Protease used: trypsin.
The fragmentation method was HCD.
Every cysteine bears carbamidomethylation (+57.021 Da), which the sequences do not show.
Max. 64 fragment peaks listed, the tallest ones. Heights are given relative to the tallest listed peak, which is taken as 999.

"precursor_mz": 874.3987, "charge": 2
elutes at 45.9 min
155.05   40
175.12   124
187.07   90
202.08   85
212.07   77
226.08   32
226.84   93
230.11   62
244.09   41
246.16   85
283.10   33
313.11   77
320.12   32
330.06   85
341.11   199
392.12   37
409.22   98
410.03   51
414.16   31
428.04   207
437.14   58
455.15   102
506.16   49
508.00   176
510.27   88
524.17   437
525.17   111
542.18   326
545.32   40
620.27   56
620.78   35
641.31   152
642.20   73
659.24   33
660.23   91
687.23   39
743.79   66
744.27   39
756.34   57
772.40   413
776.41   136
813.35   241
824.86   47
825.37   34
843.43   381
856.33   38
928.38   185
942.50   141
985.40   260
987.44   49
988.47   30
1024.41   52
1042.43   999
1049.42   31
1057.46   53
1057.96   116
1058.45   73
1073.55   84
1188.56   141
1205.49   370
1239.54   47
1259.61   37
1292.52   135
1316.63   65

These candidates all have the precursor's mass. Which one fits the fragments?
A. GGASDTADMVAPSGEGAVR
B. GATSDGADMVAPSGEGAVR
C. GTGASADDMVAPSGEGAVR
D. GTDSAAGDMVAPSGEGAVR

B, peptide GATSDGADMVAPSGEGAVR. Matched b and y fragment ions: 7 for A, 9 for B, 6 for C and 7 for D.

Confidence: 99%
Matched peaks: 175.12 is y1, 772.40 is y8, 843.43 is y9, 942.50 is y10, 1073.55 is y11, 1188.56 is y12, 1259.61 is y13, 1316.63 is y14, 230.11 is b3, 414.16 is b5-H2O